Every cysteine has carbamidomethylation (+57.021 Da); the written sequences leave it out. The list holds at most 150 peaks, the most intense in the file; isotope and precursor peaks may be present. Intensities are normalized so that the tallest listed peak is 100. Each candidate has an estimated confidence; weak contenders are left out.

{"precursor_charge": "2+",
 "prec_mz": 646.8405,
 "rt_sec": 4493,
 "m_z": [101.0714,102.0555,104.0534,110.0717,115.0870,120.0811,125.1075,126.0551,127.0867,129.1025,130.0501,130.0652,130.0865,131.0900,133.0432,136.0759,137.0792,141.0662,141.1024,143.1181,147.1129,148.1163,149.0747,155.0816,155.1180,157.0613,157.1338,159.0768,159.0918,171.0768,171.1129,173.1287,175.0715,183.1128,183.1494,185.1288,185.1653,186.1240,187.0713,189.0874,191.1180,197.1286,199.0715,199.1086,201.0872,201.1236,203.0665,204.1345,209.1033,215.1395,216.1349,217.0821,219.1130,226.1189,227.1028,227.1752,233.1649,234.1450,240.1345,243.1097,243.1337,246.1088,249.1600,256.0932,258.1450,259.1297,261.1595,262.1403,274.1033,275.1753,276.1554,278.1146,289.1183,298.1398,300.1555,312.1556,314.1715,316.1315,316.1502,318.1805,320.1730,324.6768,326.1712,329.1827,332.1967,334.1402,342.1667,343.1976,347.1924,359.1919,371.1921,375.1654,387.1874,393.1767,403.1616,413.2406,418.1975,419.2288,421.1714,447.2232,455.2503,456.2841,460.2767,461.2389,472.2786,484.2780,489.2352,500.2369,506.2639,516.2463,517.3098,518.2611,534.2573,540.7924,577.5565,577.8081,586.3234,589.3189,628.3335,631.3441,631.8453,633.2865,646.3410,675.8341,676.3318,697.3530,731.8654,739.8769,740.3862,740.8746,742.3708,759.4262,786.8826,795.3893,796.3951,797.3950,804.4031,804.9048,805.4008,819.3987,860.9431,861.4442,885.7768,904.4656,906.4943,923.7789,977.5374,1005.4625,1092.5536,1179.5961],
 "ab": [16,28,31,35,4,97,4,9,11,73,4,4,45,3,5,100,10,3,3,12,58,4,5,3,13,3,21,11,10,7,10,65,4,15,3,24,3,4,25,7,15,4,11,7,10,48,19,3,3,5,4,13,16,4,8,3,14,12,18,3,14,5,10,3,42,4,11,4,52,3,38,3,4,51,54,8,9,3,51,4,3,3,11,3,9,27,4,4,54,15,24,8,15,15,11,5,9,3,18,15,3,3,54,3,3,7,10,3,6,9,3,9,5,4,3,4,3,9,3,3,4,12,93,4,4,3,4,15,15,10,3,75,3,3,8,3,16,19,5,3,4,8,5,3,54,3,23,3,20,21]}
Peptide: LSDAFLGELAEK
Reliability: 99%
Runners-up: n/a
Modified residues: none
Theoretical neutral mass: 1291.6660 Da
Mass error: +0.4 ppm
Explained intensity: 63%
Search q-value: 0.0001
Organism: Mus musculus
Precursor neutral mass: 1291.666 Da
Annotated peaks:
147.1129  y1
276.1554  y2
347.1924  y3
460.2767  y4
589.3189  y5
759.4262  y7
906.4943  y8
977.5374  y9
1092.5536  y10
1179.5961  y11
201.1236  b2
316.1502  b3
387.1874  b4
534.2573  b5
129.1025  y1-H2O
130.0865  y1-NH3
258.1450  y2-H2O
259.1297  y2-NH3
329.1827  y3-H2O
628.3335  y6-H2O
183.1128  b2-H2O
298.1398  b3-H2O
516.2463  b5-H2O
173.1287  a2
359.1919  a4
506.2639  a5
143.1181  internal LG-CO
157.1338  internal LA-CO
159.0768  internal DA-CO
171.1129  internal LG
175.0715  internal SD-CO
185.1288  internal LA
187.0713  internal DA
191.1180  internal AF-CO
201.0872  internal AE
203.0665  internal SD
215.1395  internal EL-CO
219.1130  internal AF
233.1649  internal FL-CO
243.1337  internal EL
256.0932  internal SDA-H2O
261.1595  internal FL
274.1033  internal SDA
300.1555  internal LGE
314.1715  internal ELA
318.1805  internal FLG
332.1967  internal AFL
334.1402  internal DAF
371.1921  internal GELA
413.2406  internal LGEL
421.1714  internal SDAF
447.2232  internal DAFL
102.0555  E immonium
120.0811  F immonium
131.0900  y1-NH3 13C
148.1163  y1 13C

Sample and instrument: Species sampled: Mus musculus. The study measures protein turnover and expression of intestinal epithelial cell proteins in mice by in vivo stable isotope labelling over time. Five intestinal segments are compared, and germ-free mice are compared with conventionally raised mice. Experimental condition: fraction: SAX fraction pH 3. For digestion, trypsin was used. MS/MS fragmentation: HCD.